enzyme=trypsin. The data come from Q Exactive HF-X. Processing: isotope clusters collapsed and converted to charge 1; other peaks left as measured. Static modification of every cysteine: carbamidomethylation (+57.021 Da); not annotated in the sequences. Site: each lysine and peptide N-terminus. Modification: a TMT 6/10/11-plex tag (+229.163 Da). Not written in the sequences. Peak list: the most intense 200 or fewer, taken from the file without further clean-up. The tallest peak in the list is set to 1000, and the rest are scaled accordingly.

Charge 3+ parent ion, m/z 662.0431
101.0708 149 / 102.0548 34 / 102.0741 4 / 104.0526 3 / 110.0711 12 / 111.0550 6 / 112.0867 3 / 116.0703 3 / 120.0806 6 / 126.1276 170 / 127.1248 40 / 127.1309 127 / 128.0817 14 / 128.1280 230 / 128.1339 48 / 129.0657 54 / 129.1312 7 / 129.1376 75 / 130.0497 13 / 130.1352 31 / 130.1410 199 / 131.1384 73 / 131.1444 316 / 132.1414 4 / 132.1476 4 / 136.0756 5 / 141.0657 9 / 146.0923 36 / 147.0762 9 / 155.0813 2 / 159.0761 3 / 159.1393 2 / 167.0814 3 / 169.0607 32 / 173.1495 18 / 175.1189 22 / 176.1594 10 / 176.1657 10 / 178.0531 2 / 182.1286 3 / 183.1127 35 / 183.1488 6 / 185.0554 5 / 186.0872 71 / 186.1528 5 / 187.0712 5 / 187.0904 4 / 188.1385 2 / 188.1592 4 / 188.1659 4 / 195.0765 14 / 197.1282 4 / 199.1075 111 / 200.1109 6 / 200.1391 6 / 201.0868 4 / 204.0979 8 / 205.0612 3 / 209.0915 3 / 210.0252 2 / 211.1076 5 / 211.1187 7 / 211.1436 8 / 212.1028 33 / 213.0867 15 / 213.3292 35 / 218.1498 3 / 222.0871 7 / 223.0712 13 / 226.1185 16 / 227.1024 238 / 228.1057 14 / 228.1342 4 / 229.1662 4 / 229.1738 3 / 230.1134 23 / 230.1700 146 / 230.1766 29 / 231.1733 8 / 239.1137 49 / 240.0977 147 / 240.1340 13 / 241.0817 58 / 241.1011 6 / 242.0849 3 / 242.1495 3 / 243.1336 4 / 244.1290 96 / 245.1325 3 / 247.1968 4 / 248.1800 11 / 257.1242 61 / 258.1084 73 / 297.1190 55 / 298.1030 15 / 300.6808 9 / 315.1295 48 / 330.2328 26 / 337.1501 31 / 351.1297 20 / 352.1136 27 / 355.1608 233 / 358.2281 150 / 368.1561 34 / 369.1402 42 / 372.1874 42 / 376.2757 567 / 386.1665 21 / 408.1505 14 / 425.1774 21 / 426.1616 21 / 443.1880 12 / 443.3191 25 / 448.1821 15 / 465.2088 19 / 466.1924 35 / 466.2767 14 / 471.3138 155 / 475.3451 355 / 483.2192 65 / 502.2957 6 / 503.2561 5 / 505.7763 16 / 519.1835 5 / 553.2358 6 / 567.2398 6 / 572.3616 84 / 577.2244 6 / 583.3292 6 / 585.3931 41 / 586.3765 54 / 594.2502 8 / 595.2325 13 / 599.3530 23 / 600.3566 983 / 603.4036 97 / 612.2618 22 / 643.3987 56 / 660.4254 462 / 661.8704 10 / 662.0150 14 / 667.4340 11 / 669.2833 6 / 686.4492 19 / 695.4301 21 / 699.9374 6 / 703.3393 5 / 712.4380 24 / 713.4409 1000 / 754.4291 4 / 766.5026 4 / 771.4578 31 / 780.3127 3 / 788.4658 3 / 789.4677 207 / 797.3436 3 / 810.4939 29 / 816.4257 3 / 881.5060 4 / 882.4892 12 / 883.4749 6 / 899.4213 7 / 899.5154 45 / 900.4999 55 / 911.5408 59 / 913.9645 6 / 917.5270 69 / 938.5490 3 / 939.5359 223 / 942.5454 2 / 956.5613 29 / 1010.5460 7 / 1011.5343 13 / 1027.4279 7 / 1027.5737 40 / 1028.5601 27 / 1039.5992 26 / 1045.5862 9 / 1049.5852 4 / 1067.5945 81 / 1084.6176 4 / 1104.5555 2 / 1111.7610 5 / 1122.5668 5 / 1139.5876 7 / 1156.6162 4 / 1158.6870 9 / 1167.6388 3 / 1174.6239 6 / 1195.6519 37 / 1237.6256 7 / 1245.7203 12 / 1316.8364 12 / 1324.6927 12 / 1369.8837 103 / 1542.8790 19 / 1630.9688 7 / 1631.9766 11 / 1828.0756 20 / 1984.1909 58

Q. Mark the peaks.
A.
imm(Q): 101.0708
imm(E): 102.0548
imm(Q) M+1: 102.0741
reporter: 126.1276
reporter: 127.1248
reporter: 127.1309
reporter: 128.1280
reporter: 128.1339
reporter: 129.1312
reporter: 129.1376
reporter: 130.1352
reporter: 130.1410
reporter: 131.1384
reporter: 131.1444
reporter M+1: 132.1414
reporter M+1: 132.1476
EG-CO internal: 159.0761
EG-H2O internal: 169.0607
LP-CO internal: 183.1488
GQ internal: 186.0872
EG internal: 187.0712
GQ internal M+1: 187.0904
PE-CO internal: 199.1075
PE-CO internal M+1: 200.1109
QV-CO internal: 200.1391
PE-H2O internal: 209.0915
LP internal: 211.1436
PE internal: 227.1024
PE internal M+1: 228.1057
QV internal: 228.1342
EQ-CO internal: 230.1134
intact tag: 230.1700
intact tag M+1: 231.1733
EQ-H2O internal: 240.0977
EQ-H2O internal M+1: 241.1011
LE internal: 243.1336
QQ internal: 257.1242
EQ internal: 258.1084
QEG-H2O internal: 297.1190
QEG internal: 315.1295
a1+: 330.2328
PEQ-H2O internal: 337.1501
PEQ internal: 355.1608
b1+: 358.2281
EQQ-H2O internal: 368.1561
y1+: 376.2757
EQQ internal: 386.1665
QQEG internal: 443.1880
a2+: 443.3191
b2+: 471.3138
y2+: 475.3451
PEQQ internal: 483.2192
a3+: 572.3616
b3-NH3+: 583.3292
y3-H2O+: 585.3931
y3-NH3+: 586.3765
b3+: 600.3566
y3+: 603.4036
PEQQE internal: 612.2618
y4-NH3+: 643.3987
y4+: 660.4254
PEQQEG internal: 669.2833
b4-H2O+: 695.4301
b4+: 713.4409
y5-H2O+: 771.4578
y5+: 789.4677
b5+: 810.4939
y6-H2O+: 899.5154
y6-NH3+: 900.4999
a6+: 911.5408
y6+: 917.5270
b6+: 939.5359
y7-H2O+: 1027.5737
y7-NH3+: 1028.5601
a7+: 1039.5992
y7+: 1045.5862
b7-H2O+: 1049.5852
b7+: 1067.5945
y8-H2O+: 1156.6162
y8+: 1174.6239
b8+: 1195.6519
b9+: 1324.6927

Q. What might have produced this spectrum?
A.
  QLELPEQQEGQVK - secure

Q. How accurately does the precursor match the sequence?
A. Calculated m/z: 662.0420; error: +1.6 ppm.

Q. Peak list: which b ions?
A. b1, b2, b3, b4, b5, b6, b7, b8 and b9.